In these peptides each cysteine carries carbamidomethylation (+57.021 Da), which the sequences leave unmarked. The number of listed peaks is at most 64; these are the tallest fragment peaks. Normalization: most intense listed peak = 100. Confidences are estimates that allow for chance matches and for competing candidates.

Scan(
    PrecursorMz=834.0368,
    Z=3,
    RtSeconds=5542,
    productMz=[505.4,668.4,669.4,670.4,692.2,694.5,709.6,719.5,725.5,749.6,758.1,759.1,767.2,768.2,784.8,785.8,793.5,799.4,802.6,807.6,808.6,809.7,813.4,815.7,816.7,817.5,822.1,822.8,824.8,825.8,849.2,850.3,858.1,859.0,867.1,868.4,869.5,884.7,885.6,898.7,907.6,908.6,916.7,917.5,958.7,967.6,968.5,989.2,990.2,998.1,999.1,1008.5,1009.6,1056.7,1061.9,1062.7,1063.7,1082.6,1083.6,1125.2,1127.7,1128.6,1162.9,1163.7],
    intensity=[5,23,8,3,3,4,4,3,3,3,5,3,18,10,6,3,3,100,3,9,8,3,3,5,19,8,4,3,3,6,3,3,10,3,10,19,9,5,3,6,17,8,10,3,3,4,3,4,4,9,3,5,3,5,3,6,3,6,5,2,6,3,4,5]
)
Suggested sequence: AVSDTHM[+15.9949]GTADDSLDVTVYQMAR picked at isotope +1 - weak
Measured neutral mass: 2499.089 Da (M+1 peak)
Peaks accounted for: 505.4 = y4 | 668.4 = y5 | 669.4 = y5 M+1 | 767.2 = b15++ or y6 | 807.6 = b16-H2O++ | 816.7 = b16++ | 858.1 = b17-H2O++ | 867.1 = b17++ | 868.4 = y7 | 869.5 = y7 M+1 | 907.6 = b18-H2O++ | 916.7 = b18++ | 967.6 = y8 | 968.5 = y8 M+1 | 998.1 = b19++ | 1082.6 = y9 | 1083.6 = y9 M+1

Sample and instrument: The sample was prepared from Magallana gigas. The sample: material: gill mitochondria; extract: phosphoprotein-enriched mitochondrial proteins. Proteins were proteolysed with trypsin. Spectra were acquired by CID fragmentation. Fragments were measured at unit resolution, so match them within 0.5 m/z.